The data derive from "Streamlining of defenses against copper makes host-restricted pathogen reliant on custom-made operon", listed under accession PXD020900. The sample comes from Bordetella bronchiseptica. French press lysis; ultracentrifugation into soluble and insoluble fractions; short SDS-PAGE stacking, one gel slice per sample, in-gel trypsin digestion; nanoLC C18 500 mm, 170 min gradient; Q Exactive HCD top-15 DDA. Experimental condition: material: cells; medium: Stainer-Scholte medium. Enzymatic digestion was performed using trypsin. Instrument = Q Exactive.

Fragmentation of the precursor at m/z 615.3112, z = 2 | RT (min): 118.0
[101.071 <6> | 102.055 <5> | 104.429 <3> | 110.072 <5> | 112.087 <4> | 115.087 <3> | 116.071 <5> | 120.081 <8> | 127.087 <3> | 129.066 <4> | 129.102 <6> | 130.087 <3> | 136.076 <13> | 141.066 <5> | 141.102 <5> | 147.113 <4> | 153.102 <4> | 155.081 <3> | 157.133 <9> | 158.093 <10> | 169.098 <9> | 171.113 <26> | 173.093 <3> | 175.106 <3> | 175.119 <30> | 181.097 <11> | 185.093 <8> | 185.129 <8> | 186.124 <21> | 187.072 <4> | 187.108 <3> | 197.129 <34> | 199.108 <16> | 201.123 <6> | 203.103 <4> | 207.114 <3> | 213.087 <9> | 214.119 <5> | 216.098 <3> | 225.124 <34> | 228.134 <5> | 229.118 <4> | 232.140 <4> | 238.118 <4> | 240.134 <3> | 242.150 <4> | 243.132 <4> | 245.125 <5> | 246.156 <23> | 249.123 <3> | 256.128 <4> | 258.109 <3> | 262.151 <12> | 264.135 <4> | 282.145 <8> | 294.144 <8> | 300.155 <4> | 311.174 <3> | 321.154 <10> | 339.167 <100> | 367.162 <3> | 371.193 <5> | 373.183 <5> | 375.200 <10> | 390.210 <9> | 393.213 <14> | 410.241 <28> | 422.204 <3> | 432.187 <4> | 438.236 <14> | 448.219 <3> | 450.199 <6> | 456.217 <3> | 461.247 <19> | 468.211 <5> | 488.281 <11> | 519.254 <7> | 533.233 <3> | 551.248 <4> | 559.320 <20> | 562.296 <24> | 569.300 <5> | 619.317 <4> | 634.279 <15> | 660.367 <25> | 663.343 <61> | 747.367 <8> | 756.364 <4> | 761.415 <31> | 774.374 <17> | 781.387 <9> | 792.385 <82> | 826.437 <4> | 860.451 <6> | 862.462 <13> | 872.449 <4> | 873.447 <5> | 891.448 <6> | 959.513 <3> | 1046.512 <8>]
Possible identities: {"(pyro)-QLNVETTAQSR": 0.99}
Theoretical neutral mass: 1228.6048 Da
Error: +2.5 ppm
Bonds covered: 9 of 10
Stretches of unproven order: Q1-L2
Annotated peaks: 339.167 = b3; 792.385 = y7; 663.343 = y6; 197.129 = a2; 225.124 = b2; 175.119 = y1; 410.241 = a4; 562.296 = y5; 186.124 = int NV-CO; 461.247 = y4; 774.374 = y7-H2O; 438.236 = b4; 262.151 = y2; 158.093 = y1-NH3; 321.154 = b3-H2O; 390.210 = y3; 185.093 = int TT-H2O; 891.448 = y8; 201.123 = int VE-CO; 101.071 = Q immonium; 214.119 = int NV; 245.125 = y2-NH3; 873.447 = y8-H2O; 102.055 = E immonium; 228.134 = int LN; 373.183 = y3-NH3; 229.118 = int VE; 112.087 = R-NH3 immonium; 203.103 = int TT; 311.174 = a3; 155.081 = int TA-H2O; 173.093 = int TA; 216.098 = int QS; 207.114 = b2-H2O; 175.106 = int TT-CO
Probably co-isolated: LAGELIDASEGR, charge 2, m/z 615.82; its peaks: 185.129 = b2; 232.140 = y2; 242.150 = b3; 371.193 = b4; 448.219 = y4; 519.254 = y5; 634.279 = y6; 747.367 = y7; 860.451 = y8; 1046.512 = y10